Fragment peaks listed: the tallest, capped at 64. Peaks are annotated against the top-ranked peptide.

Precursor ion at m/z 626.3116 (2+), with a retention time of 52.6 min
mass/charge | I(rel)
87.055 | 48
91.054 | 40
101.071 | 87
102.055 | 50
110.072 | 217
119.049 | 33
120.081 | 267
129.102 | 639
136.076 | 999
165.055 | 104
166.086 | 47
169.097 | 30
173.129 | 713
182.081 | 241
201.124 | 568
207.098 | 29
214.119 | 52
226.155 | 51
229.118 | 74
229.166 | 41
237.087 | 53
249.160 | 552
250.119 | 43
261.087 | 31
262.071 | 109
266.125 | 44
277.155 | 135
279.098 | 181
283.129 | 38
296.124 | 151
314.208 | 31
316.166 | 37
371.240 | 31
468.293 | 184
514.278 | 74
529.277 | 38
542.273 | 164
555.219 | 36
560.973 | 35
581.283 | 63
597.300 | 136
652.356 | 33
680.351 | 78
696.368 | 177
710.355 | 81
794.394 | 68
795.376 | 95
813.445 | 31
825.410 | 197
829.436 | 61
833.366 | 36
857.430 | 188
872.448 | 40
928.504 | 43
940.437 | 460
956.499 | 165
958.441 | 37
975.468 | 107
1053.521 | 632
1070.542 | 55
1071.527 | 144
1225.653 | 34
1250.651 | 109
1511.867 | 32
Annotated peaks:
m/z 87.06: imm N
m/z 110.07: imm H
m/z 120.08: imm F
m/z 136.08: imm Y
m/z 169.10: int. PA
m/z 182.08: y1
m/z 214.12: int. VN
m/z 249.16: a2
m/z 266.13: int. AGH
m/z 277.16: b2
m/z 279.10: y2-NH3
m/z 296.12: y2
m/z 316.17: int. PAF
m/z 514.28: a5
m/z 529.28: int. PAFVN
m/z 542.27: b5
m/z 829.44: a8
m/z 857.43: b8
m/z 928.50: a9
m/z 956.50: b9
m/z 958.44: y9-NH3
m/z 975.47: y9
m/z 1053.52: b10-NH3
m/z 1070.54: b10
m/z 1071.53: y10-NH3
Potential peptides:
1) YIAGHPAFVNY	0.99
Modifications: none; Chemical formula: C61H82N14O15; Error: +0.2 ppm; Share of listed intensity explained: 50%; Bond coverage: 5 of 10; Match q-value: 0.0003; Measured neutral mass: 1250.609 Da; Residues the ladder does not order: Y1-I2, A3-H5, P6-F8

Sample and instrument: Species listed for the study: Homo sapiens and Human immunodeficiency virus 1. Sample details: strain: CD4.221-C*12:02; material: B lymphoblastoid cells; treatment: HIV-1 NL4-3 PolV472A infection; genotype: virus Pol V472A mutant; time: 3 days post infection; extract: HLA class I peptides (W6/32 immunoprecipitation); fraction: even fraction pool. Protease: none. The peptides were measured on Q Exactive HF.